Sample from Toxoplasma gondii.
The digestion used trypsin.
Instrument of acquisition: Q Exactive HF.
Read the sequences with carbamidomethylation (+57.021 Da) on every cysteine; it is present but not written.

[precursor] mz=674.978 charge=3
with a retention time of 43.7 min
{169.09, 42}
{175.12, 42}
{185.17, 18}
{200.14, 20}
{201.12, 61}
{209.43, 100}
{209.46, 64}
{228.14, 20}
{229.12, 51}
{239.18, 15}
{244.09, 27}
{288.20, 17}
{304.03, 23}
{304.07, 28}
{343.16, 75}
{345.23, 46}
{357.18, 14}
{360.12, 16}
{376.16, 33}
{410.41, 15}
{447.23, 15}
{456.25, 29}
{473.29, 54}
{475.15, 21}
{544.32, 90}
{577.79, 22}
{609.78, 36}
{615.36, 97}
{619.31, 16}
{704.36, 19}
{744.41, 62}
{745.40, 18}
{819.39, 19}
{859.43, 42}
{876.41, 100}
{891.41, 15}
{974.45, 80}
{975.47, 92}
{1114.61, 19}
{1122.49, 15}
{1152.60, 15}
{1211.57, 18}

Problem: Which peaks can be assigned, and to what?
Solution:
* 175.12 = y1
* 288.20 = y2
* 345.23 = y3
* 473.29 = y4
* 544.32 = y5
* 615.36 = y6
* 744.41 = y7
* 859.43 = y8
* 974.45 = y9
* 609.78 = y11(2+)
* 229.12 = b2
* 343.16 = b3
* 456.25 = b4
* 619.31 = b5
* 1211.57 = y12-64
* 201.12 = a2
* 200.14 = internal-NL-28
* 228.14 = internal-NL
* 244.09 = internal-EN
* 357.18 = internal-ENL

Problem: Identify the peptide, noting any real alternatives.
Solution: {"VENLYEGPM(ox)DDEAAQGIR": "highly likely, 90%"}
Probable co-eluting peptide: DLM(ox)VGDEASELR [z=2] - b3 376.16, y6 704.36, y7 819.39, y8 876.41, y9 975.47